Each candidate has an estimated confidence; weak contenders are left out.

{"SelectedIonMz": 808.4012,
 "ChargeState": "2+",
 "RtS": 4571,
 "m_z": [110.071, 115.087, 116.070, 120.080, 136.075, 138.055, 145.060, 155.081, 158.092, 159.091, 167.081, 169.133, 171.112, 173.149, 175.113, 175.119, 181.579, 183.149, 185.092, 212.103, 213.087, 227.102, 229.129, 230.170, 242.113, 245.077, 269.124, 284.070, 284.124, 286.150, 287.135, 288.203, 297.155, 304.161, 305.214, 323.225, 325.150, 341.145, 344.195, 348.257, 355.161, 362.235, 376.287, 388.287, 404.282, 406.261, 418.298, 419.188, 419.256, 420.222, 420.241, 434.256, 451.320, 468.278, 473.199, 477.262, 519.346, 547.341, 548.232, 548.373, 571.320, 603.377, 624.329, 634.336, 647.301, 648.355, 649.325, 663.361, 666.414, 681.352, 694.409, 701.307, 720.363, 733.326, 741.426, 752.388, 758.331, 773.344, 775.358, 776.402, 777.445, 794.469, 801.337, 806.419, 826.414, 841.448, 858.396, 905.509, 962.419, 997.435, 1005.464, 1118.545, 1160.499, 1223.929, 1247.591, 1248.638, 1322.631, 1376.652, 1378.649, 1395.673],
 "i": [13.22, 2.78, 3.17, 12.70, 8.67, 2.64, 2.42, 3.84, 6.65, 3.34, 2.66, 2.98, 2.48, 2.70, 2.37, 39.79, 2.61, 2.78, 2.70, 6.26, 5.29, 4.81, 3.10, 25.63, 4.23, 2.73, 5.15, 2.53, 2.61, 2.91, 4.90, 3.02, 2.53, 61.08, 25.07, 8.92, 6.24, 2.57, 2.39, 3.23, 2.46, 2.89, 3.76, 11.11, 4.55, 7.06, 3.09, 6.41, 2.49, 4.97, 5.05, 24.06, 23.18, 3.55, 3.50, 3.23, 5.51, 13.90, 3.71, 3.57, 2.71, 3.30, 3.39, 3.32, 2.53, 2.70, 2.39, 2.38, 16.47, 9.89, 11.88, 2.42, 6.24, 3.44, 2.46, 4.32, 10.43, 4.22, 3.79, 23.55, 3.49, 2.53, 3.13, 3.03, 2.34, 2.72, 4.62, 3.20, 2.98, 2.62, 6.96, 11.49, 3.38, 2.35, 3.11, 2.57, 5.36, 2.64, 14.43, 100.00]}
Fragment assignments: 120.08 (imm. F), 158.09 (y1-NH3), 175.12 (y1), 286.15 (y2-H2O), 287.14 (y2-NH3), 304.16 (y2), 305.21 (tag ion), 406.26 (a1), 419.19 (y3), 434.26 (b1), 519.35 (a2), 547.34 (b2), 548.23 (y4), 647.30 (y5), 666.41 (a3), 694.41 (b3), 758.33 (y6-NH3), 775.36 (y6), 776.40 (precursor-CH4SO 2+), 777.45 (b4-CH4SO), 841.45 (b4), 858.40 (y7-CH4SO), 905.51 (b5-CH4SO), 1005.46 (y8-CH4SO), 1118.55 (y9-CH4SO), 1248.64 (b8-CH4SO)
Top hit: (tmtpro)-EIFM(ox)QVEDER, 0.99
Mods: a TMTpro tag on the N-terminus and oxidation on M4
Elemental formula: C63[13C]7H111N15[15N]2O24S
Share of listed intensity explained: 42%
Cleavages seen: 9 of 9
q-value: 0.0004
Species: Mus musculus
Neutral mass: 1614.788 Da

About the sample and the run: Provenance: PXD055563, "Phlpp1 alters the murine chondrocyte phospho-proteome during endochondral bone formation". The sample material stems from Mus musculus. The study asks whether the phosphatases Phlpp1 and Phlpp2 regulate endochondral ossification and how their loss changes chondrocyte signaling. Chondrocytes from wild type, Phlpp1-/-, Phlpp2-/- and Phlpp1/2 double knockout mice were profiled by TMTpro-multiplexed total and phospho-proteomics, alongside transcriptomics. Recorded for this sample: material: chondrocytes; extract: total protein (unenriched); fraction: 04. Digestion protease: trypsin. The measurements were made on Orbitrap Fusion Lumos.